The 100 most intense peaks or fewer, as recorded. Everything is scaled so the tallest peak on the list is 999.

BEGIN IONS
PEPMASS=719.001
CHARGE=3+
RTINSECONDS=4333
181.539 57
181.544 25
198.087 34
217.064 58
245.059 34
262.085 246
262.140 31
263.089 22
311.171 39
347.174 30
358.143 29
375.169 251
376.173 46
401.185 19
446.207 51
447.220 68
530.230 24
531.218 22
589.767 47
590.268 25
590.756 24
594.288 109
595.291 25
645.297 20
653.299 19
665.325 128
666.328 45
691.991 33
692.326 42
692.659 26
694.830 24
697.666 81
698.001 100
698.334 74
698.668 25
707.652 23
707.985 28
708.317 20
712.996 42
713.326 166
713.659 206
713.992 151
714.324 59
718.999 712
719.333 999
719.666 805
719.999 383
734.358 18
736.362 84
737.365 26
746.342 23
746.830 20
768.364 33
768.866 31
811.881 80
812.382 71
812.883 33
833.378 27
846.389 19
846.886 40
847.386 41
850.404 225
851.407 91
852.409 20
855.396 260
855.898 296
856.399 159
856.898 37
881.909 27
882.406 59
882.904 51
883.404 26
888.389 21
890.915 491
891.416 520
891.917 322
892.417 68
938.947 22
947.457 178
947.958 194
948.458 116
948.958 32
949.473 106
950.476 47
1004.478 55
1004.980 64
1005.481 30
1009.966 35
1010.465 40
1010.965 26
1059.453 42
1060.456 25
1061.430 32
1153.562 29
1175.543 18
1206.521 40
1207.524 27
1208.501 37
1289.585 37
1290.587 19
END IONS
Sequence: no confident match

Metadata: Sample: Homo sapiens. Recorded for this sample: treatment: in situ SDA crosslinking with UV; fraction: SEC fraction 7. Digested with trypsin. Note that the instrument was Orbitrap Eclipse.